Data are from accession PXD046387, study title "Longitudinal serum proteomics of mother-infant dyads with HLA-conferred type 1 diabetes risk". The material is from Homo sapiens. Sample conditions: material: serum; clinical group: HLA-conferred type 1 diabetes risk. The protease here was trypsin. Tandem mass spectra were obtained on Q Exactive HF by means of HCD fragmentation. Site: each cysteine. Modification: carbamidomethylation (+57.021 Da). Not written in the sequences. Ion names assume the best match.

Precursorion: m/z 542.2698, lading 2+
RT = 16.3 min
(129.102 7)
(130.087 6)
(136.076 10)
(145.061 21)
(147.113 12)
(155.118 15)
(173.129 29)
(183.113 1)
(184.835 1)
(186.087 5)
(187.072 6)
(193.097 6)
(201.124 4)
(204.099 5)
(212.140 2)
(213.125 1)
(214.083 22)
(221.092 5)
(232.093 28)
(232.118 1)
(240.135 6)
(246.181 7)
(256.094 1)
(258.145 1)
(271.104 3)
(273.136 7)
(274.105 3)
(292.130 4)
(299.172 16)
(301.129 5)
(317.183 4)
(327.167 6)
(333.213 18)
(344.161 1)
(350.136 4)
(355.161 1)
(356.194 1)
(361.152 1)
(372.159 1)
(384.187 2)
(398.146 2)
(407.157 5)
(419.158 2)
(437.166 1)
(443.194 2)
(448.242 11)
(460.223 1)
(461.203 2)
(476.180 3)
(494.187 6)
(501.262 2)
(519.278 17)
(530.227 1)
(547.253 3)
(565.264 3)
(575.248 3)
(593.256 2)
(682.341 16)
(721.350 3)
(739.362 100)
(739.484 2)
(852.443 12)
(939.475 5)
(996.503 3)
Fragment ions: 739.362 y7, 173.129 internal SI-CO, 232.093 b3, 214.083 b3-H2O, 145.061 b2, 333.213 y3, 519.278 y5, 682.341 y6, 147.113 y1, 852.443 y8, 448.242 y4, 136.076 imm. Y, 129.102 y1-H2O, 246.181 y2, 130.087 y1-NH3, 240.135 internal GSI-H2O, 327.167 b4-H2O, 187.072 internal AD, 193.097 internal GY-CO, 204.099 a3, 939.475 y9, 221.092 internal GY, 407.157 internal GYAD, 201.124 internal SI, 350.136 internal YAD, 292.130 internal GYA, 721.350 y7-H2O, 547.253 b6-H2O, 274.105 internal ADS, 565.264 b6, 996.503 y10, 501.262 y5-H2O, 384.187 b5-H2O, 256.094 internal ADS-H2O, 183.113 internal SI-H2O, 258.145 internal GSI, 437.166 internal YADS
Match: SGSIGYADSVK 99%
Mass error: +0.6 ppm
Source protein: Immunoglobulin heavy variable 3-9 (IGHV3-9, P01782)
Position in protein: 74-84
Protein's organism: Homo sapiens
Termini: one end was not made by the enzyme
Order not fixed by the main ion series: none